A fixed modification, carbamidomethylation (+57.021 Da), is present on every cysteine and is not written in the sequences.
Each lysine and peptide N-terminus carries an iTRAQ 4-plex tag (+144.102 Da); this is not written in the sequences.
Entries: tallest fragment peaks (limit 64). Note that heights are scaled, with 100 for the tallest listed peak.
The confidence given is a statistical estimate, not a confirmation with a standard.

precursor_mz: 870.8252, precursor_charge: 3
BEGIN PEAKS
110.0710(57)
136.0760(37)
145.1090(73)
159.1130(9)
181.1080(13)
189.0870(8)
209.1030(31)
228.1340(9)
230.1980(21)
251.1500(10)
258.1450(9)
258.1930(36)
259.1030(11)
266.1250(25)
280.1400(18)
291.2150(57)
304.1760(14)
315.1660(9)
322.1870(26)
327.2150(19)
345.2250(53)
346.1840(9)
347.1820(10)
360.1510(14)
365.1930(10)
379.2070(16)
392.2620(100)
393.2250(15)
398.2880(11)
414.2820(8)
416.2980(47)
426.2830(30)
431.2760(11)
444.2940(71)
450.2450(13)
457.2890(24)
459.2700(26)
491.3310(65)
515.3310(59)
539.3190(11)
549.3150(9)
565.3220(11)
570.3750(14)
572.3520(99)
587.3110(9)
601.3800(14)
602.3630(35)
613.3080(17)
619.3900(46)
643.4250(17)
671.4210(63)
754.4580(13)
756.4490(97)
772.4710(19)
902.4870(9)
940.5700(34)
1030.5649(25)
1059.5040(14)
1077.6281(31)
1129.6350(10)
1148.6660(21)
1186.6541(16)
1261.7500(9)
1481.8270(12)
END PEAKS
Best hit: ISVAGVTSGNVGYLAHAIHQVTK (high, 99%)
Modified residues: only the fixed ones
Formula: C111[13C]6H192N32[15N]2O33
Monoisotopic mass: 2609.4533 Da
Mass error: +0.2 ppm
Matched intensity: 88%
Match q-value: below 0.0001
Protein's organism: Mus musculus
Measured neutral mass: 2609.454 Da
Order not shown by the fragments: S8-N10, A17-I18
Identified fragments: imm. H 110.07; imm. Y 136.08; tag ion 145.11; internal AH-CO 181.11; internal TS 189.09; internal AH 209.10; internal QV 228.13; a1 230.20; internal IH 251.15; internal SVA 258.15; b1 258.19; internal SGN 259.10; internal HQ 266.13; internal AHA 280.14; y1 291.22; internal SVAG 315.17; internal LAH 322.19; b2-H2O 327.22; b2 345.23; internal TSGN 360.15; internal HQV 365.19; internal IHQ 379.21; y2 392.26; internal LAHA 393.23; a3 416.30; b3-H2O 426.28; b3 444.29; internal AIHQ 450.25; y3 491.33; b4 515.33; y8^2+ 539.32; b5 572.35; y4-H2O 601.38; y4-NH3 602.36; y4 619.39; a6 643.43; b6 671.42; b7-H2O 754.46; y5 756.45; b7 772.47; y7 940.57; b10 1030.56; y8 1077.63; b11 1129.64; y9 1148.67; b12 1186.65; y10 1261.75; y12 1481.83

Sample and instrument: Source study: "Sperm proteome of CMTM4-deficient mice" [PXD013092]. The biological material was derived from Mus musculus. Experimental condition: material: sperm; itraq mix: Cmtm4 knockout and wild type. Digested with trypsin. The data come from Q Exactive.